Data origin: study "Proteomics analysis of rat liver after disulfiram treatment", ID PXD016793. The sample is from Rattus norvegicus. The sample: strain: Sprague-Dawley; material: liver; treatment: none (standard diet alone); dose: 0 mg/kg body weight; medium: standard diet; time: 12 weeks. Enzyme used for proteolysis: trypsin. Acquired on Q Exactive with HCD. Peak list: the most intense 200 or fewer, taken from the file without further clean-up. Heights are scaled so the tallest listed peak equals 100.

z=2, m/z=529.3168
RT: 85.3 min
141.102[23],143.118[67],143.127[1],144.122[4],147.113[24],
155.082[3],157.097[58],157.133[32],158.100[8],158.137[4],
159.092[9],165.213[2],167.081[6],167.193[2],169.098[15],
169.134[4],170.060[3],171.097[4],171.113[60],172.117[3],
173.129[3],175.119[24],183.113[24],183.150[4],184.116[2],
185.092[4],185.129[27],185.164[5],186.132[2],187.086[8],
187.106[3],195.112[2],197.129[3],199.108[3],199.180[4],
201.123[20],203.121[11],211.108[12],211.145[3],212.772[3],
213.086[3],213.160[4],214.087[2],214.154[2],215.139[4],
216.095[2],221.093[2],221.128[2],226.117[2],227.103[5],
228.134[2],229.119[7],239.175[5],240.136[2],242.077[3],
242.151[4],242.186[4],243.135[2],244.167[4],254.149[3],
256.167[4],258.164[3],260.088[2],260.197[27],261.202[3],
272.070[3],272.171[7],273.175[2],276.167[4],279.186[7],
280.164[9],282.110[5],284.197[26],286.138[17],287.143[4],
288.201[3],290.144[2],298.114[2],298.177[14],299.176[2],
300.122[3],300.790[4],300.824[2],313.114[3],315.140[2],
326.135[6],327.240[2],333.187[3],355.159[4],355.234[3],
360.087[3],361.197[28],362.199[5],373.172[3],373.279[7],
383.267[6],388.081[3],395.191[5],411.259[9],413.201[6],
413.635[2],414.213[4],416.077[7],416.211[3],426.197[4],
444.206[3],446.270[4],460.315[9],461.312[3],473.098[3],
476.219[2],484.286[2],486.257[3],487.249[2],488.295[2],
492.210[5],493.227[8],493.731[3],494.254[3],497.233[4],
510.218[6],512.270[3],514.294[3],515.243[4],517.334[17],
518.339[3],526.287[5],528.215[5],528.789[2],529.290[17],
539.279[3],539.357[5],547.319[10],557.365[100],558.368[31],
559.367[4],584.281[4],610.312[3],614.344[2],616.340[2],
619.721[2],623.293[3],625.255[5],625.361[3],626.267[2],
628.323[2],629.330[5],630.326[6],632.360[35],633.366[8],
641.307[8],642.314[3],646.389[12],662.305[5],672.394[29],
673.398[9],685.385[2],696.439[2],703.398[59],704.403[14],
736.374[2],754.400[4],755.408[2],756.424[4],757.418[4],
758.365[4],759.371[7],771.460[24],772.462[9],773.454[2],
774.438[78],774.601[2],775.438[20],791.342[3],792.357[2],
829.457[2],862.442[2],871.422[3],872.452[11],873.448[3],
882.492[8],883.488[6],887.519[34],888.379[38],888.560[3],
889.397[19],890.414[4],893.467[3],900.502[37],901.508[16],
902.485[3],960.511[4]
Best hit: AVLAAN(deam)GSILK (99%)
PTMs: deamidation on N6 | Molecular formula: C47H84N12O15 | Calculated mass: 1056.6179 Da | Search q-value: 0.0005 | Neutral mass: 1056.619 Da | Stretches of unproven order: A1-V2
Ions assigned: a2 = 143.118, a2 13C = 144.122, y1 = 147.113, b2 = 171.113, b2 13C = 172.117, int N(deam)GS-18 = 242.077, y2-18 = 242.186, int LAA = 256.167, int N(deam)GS = 260.088, y2 = 260.197, y2 13C = 261.202, b3 = 284.197, a4 = 327.240, b4 = 355.234, int N(deam)GSI = 373.172, y3 = 373.279, y4 = 460.315, y5 = 517.334, y5 13C = 518.339, y6-18 = 614.344, y6 = 632.360, y6 13C = 633.366, y7-18 = 685.385, y7 = 703.398, y7 13C = 704.403, y8-18 = 756.424, y8 = 774.438, y8 13C = 775.438, y9 = 887.519